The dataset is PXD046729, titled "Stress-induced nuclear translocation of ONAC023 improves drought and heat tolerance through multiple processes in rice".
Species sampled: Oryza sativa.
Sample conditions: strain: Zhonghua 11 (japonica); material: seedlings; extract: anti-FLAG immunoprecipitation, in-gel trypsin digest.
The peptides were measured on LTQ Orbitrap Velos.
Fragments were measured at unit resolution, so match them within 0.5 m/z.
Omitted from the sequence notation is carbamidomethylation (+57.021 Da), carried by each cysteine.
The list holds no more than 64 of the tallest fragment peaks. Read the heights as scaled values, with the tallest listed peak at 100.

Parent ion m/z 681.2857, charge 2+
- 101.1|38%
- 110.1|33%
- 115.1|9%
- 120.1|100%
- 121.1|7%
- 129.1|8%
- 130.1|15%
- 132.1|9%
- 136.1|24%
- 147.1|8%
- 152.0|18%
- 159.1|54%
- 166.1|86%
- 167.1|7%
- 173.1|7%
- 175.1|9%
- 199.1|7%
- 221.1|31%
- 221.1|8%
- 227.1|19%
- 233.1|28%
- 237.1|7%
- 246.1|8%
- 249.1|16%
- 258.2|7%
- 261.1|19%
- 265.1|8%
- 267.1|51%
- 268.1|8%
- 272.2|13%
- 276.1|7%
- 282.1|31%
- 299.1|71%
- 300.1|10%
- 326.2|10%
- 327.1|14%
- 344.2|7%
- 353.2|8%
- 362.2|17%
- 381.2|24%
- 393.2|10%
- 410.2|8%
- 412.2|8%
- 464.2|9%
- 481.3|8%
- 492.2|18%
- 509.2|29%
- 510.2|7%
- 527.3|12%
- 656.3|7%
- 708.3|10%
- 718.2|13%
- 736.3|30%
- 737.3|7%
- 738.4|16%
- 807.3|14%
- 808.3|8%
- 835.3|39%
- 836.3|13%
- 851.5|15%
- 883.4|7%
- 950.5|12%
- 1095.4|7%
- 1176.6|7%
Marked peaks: 132.1 y1, 246.1 b2, 299.1 y2, 509.2 y4-NH3 or b4-H2O, 527.3 b4, 718.2 y6-H2O, 736.3 y6, 738.4 b7-H3PO4, 835.3 y7, 851.5 y8-H3PO4 or b8-H3PO4
Proposed peptide: MNS(ph)NVPLINS(ph)I (0.99)
PTMs: phosphorylation on S3 and phosphorylation on S10 | Chemical formula: C51H90N14O23P2S | Theoretical neutral mass: 1360.5499 Da | Precursor error: +5.1 ppm | Precursor neutral mass: 1360.557 Da | Order not shown by the fragments: M1-N2, S3-N4, P6-N9